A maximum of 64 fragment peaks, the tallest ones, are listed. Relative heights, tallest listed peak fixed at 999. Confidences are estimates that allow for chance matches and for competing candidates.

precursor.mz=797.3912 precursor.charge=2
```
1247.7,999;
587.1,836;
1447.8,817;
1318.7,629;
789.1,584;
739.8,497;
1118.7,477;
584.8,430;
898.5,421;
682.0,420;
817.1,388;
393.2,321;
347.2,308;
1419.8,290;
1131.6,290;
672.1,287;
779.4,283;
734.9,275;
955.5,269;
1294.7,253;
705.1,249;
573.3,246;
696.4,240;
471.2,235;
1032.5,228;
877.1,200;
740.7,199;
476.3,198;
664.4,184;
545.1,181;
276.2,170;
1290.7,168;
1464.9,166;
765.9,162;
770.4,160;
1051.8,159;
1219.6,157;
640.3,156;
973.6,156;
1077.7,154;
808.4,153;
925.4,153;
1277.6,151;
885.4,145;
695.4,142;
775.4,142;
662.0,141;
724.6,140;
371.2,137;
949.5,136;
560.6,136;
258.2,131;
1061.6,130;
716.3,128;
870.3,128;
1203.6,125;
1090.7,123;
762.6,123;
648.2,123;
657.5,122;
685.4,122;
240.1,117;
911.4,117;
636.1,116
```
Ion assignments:
- y2-H2O, 258.2
- y2, 276.2
- y3, 347.2
- b4, 371.2
- y4, 476.3
- y11++, 648.2
- y6, 696.4
- b13++, 724.6
- y13++, 739.8
- y7-NH3, 808.4
- b8, 898.5
- b9, 955.5
- b10, 1118.7
- b11, 1247.7
- a12, 1290.7
- y11, 1294.7
- b12, 1318.7
- b13, 1447.8
Best match: DAIAERIEGYEAEK (high)
Modified residues: none; Chemical formula: C68H108N18O26; Precursor mass error: -0.2 ppm; Backbone bonds with an ion: 9 of 13; Stretches of unproven order: A2-I3, E5-E8

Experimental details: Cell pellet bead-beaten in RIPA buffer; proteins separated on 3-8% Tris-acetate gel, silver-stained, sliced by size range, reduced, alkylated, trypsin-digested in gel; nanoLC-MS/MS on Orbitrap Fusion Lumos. The protease here was trypsin. The instrument was Orbitrap Fusion Lumos. MS2 resolution: low (0.5 m/z tolerance).